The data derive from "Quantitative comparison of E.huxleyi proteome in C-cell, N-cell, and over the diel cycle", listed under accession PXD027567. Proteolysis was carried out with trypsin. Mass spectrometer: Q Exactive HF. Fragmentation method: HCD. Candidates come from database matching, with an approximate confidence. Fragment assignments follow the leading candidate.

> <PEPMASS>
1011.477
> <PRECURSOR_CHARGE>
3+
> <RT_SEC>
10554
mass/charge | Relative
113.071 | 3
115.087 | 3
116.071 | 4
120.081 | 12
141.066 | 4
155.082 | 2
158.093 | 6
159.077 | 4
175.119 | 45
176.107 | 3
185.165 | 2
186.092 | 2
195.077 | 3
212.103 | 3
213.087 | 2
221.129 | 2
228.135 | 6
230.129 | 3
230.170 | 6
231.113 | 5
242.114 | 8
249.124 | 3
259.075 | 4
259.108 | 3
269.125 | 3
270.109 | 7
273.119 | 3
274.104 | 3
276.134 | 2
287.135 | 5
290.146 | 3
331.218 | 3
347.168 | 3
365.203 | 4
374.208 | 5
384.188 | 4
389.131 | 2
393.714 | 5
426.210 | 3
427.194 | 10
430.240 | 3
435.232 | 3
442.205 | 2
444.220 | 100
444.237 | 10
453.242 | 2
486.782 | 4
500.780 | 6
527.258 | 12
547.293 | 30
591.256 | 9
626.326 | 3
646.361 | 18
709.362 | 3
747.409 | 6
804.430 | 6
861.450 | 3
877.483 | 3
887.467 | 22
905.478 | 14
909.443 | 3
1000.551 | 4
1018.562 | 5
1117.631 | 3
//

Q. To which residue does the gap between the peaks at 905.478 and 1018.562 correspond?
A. The spacing comes out at 113.084. That corresponds to leucine or isoleucine (L/I), residue mass 113.084.

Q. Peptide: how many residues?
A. Length: 27 residues.

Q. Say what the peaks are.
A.
175.119 → y1
290.146 → y2
347.168 → y3
444.220 → y4
591.256 → y5
331.218 → b1
547.293 → b3
646.361 → b4
747.409 → b5
804.430 → b6
905.478 → b7
1018.562 → b8
1117.631 → b9
158.093 → y1-NH3
273.119 → y2-NH3
426.210 → y4-H2O
427.194 → y4-NH3
527.258 → y5-CH4SO
626.326 → y6-CH4SO
887.467 → b7-H2O
1000.551 → b8-H2O
877.483 → a7
141.066 → int(TG-H2O)
155.082 → int(PG)
159.077 → int(TG)
221.129 → int(FT-CO)
228.135 → int(VQ)
231.113 → int(FT-H2O)
249.124 → int(FT)
270.109 → int(PGD)
274.104 → int(TGD)
276.134 → int(QF)
287.135 → int(GSAA)
389.131 → int(TGDD)
120.081 → Imm-F
230.170 → whole tag

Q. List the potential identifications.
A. (tmt)-TTDVTGTIVQFTGDDGSAAEM(ox)VM(ox)PGDR (0.99)

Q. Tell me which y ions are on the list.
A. y1, y2, y3, y4 and y5.